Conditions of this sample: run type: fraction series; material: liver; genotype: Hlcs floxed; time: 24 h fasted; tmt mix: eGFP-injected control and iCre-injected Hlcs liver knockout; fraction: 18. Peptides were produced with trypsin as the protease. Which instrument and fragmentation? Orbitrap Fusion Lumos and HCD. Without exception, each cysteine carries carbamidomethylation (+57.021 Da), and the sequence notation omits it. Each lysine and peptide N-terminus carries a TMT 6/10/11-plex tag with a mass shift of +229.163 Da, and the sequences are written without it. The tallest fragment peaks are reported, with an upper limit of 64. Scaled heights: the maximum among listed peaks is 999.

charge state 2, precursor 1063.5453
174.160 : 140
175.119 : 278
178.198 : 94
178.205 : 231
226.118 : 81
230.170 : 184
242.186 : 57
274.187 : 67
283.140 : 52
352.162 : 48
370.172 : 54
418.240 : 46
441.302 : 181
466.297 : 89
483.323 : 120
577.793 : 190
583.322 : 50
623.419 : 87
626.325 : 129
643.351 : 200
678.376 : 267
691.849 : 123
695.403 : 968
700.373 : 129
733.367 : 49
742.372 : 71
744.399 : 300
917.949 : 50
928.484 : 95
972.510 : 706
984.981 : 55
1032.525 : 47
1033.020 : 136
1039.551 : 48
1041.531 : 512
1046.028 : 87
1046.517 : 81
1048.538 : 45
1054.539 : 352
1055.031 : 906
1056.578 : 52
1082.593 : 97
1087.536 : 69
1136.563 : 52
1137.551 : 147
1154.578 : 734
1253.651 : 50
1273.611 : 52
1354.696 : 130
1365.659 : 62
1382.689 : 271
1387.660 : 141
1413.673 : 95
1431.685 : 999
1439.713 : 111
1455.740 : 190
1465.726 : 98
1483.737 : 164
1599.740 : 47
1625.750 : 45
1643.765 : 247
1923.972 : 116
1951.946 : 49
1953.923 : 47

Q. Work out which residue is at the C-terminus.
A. Arginine (R).

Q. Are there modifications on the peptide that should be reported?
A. The answer is no.

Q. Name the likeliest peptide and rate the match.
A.
1. PRPDGTWDVETPQGSVR [99%]

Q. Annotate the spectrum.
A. 175.119 y1+, 226.118 internal PQ, 230.170 intact tag, 274.187 y2+, 283.140 internal PQG, 370.172 internal PQGS, 418.240 y4+, 466.297 b2-NH3+, 483.323 b2+, 577.793 b8++, 626.325 y6-NH3+, 643.351 y6+, 678.376 b4-NH3+, 691.849 b10++, 695.403 b4+, 733.367 b11-H2O++, 742.372 b11++, 744.399 y7+, 917.949 b15-H2O++, 972.510 y9+, 1039.551 b7+, 1054.539 precursor-H2O++, 1055.031 precursor-NH3++, 1087.536 y10+, 1136.563 b8-H2O+, 1137.551 b8-NH3+, 1154.578 b8+, 1253.651 b9+, 1273.611 y11+, 1354.696 a10+, 1365.659 b10-NH3+, 1382.689 b10+, 1413.673 y13-H2O+, 1431.685 y13+, 1455.740 a11+, 1465.726 b11-H2O+, 1483.737 b11+, 1625.750 y15-H2O+, 1643.765 y15+

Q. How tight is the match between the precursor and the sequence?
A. Error +0.2 ppm vs. calculated m/z 1063.5450.